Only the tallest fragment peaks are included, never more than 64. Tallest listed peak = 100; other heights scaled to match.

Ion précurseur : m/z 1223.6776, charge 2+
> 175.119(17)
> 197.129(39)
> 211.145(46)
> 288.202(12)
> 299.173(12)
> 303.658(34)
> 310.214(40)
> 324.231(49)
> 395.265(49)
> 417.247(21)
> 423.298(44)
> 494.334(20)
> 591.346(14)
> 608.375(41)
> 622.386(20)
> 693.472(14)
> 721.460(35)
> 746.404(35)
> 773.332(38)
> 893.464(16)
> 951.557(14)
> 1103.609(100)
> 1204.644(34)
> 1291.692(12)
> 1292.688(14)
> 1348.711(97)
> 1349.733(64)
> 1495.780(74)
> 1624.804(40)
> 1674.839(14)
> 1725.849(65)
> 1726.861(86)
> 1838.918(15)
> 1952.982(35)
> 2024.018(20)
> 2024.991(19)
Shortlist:
#1 VPILANLTEFGSTPLFTLDELR	almost certain
Mods: none | Chemical formula: C113H180N26O34 | Precursor error: +10.3 ppm | Backbone bonds with an ion: 17 of 21 | Precursor neutral mass: 2445.341 Da | Residues whose order the peaks leave open: V1-P2, P14-L15, T17-D19
Marked peaks: 1103.609 is y9 | 1348.711 is y12 | 1726.861 is y15 13C | 1495.780 is y13 | 1725.849 is y15 | 324.231 is internal PIL | 395.265 is internal PILA | 211.145 is internal PI | 423.298 is b4 | 608.375 is b6 | 310.214 is b3 | 1624.804 is y14 | 197.129 is b2 | 746.404 is y6 | 721.460 is b7 | 1952.982 is y17 | 1204.644 is y10 | 417.247 is y3 | 2024.018 is y18 | 494.334 is b5 | 175.119 is y1 | 893.464 is y7 | 951.557 is b9 | 1292.688 is y11 13C | 591.346 is b6-NH3 | 299.173 is internal LAN | 288.202 is y2 | 1291.692 is y11

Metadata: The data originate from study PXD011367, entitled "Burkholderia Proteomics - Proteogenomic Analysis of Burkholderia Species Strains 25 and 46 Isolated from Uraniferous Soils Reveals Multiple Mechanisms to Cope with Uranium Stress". Taxon: Burkholderia sp. H5.7(2011). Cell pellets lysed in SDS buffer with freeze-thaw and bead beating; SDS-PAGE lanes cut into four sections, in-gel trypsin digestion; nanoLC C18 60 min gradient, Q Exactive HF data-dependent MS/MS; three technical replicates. The protein sample was treated with trypsin for digestion.